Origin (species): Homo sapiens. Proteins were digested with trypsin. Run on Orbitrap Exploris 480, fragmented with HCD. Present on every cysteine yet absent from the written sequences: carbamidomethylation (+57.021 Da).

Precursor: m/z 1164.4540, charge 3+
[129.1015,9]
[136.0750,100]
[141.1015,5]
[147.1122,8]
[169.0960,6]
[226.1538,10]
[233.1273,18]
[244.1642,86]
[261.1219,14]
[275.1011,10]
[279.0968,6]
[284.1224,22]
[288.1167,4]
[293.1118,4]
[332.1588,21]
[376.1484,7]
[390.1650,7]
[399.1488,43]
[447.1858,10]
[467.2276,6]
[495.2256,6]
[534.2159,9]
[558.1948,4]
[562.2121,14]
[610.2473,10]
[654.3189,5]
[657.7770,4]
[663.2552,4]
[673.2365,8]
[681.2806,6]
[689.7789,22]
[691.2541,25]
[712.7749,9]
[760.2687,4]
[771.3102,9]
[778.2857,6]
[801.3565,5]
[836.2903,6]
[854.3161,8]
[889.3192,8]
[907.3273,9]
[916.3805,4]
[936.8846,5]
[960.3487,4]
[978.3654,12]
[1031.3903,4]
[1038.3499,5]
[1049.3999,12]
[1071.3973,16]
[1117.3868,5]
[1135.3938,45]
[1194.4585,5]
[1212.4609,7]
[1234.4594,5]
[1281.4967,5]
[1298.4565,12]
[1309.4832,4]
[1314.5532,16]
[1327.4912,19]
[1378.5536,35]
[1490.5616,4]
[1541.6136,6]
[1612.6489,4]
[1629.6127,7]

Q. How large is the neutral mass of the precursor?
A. Neutral mass: 3490.340 Da; formula: (m/z − 1.00728) × 3.

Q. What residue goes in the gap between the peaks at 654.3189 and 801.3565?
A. A residue mass of 147.0354, that of methionine (M) with oxidation, matches the observed gap of 147.0376.

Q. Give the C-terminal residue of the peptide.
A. Lysine (K).

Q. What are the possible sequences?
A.
1. [+42.0106]-SYPADDYESEAAYDPYAYPSDYDM[+15.9949]HTGDPK (99%)

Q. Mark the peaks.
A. 129.1015: y1-18, 136.0750: immonium Y, 141.1015: internal PA-28, 147.1122: y1, 169.0960: internal PA, 226.1538: y2-18, 233.1273: internal YP-28, 244.1642: y2, 261.1219: internal YP, 275.1011: b2-18, 279.0968: internal DY, 284.1224: internal PAD, 288.1167: internal SEA, 293.1118: b2, 332.1588: internal YPA, 376.1484: internal YDP, 390.1650: b3, 399.1488: internal PADD, 447.1858: internal YPAD, 562.2121: internal PADDY, 654.3189: y6, 657.7770: y12-64^2, 663.2552: a6, 673.2365: b6-18, 689.7789: y12^2, 691.2541: b6, 771.3102: y13^2, 801.3565: y7, 854.3161: b7, 916.3805: y8, 936.8846: y16^2, 1194.4585: y10, 1281.4967: y11, 1314.5532: y12-64, 1378.5536: y12, 1541.6136: y13, 1612.6489: y14

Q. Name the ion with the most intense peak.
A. m/z 136.0750 is identified as immonium Y, representing the immonium ion of tyrosine.

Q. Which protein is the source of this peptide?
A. Eukaryotic translation initiation factor 3 subunit L (EIF3L, Q9Y262), residues 2 to 31.

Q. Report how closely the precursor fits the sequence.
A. The m/z should be 1164.4613 in theory, so the error is -6.2 ppm.

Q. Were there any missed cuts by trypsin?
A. None were missed.